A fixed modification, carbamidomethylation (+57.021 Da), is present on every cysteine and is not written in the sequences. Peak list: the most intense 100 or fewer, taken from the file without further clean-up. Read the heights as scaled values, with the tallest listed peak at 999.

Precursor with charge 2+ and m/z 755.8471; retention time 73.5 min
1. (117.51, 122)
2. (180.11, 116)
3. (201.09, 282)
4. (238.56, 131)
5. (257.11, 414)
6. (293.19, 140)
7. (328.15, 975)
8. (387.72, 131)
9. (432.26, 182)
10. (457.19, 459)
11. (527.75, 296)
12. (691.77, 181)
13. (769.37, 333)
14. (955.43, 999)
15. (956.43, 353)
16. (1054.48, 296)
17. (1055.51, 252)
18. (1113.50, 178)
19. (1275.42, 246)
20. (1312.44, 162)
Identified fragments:
201.09,int. AE
257.11,b2
328.15,b3
457.19,b4
527.75,y11^2+
769.37,y8
955.43,y10
956.43,y10 isotope
1054.48,y11
Possible sequences: {"[+27.9949]-DLAEVGEGGGHSQAR": "uncertain"}

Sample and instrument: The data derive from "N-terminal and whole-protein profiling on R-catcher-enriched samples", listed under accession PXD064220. Species of origin: Homo sapiens. The sample: material: cell line lysate, R-catcher-enriched proteins; treatment: R-catcher pull-down (N-terminal arginylation binder); extract: whole-protein tryptic digest, high-pH RPLC fractionated; fraction: high-pH fraction 05. Digestion was done with trypsin. MS2 spectra: HCD, acquired on Q Exactive.